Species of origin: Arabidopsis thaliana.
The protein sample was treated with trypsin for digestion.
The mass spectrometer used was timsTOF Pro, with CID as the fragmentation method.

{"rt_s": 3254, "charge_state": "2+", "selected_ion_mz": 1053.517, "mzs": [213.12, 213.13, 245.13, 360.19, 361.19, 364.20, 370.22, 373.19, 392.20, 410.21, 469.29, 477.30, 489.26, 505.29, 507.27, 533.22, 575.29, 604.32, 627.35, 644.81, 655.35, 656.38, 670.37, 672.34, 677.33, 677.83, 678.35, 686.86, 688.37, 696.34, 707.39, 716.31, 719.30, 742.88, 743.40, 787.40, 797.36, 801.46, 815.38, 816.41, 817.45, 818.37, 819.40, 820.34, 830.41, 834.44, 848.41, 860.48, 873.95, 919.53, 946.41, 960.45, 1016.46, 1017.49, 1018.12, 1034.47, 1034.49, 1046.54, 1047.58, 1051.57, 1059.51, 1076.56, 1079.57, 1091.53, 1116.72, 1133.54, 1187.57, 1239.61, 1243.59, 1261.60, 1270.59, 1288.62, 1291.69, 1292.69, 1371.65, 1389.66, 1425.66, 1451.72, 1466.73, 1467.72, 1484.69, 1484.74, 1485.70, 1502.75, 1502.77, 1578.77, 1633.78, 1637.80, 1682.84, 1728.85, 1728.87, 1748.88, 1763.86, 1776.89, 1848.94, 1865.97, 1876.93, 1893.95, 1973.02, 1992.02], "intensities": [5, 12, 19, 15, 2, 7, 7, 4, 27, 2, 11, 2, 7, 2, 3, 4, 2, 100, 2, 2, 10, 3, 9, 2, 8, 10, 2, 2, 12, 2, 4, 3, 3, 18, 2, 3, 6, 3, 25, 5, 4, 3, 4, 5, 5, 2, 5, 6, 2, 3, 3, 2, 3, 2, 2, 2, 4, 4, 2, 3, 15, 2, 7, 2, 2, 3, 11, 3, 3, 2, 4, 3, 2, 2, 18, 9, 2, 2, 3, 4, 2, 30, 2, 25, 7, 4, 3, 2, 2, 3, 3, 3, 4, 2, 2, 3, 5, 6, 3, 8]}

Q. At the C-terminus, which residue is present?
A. P, proline.

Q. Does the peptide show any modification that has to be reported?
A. Yes, the peptide carries carbamidomethylation on C7.

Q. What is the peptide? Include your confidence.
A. IQQVGEC[+57.0215]PFQTTIPFFPP, firm

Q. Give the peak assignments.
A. y2 (213.13); int. PF (245.13); y3 (360.19); b3 (370.22); int. PFQ (373.19); int. PFF (392.20); b4 (469.29); int. IPFF (505.29); y4 (507.27); int. C[+57.0215]PFQ (533.22); int. PFQTT (575.29); y5 (604.32); b6 (655.35); b7-H2O (797.36); b7 (815.38); y9 (1047.58); b9 (1059.51); b10 (1187.57); b11-H2O (1270.59); b11 (1288.62); y11 (1291.69); y11 13C (1292.69); b12-H2O (1371.65); b12 (1389.66); y12 (1451.72); b13-H2O (1484.74); b13-NH3 (1485.70); b13 (1502.75); y14 (1637.80); b15-H2O (1728.85); b16-NH3 (1876.93); b16 (1893.95); b17-H2O (1973.02)

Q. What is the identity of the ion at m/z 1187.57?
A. Ion: b10. m/z: 1187.57. Corresponds to the first 10 residues (IQQVGECPFQ), charge 1+.

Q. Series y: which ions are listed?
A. y2, y3, y4, y5, y9, y11, y12 and y14.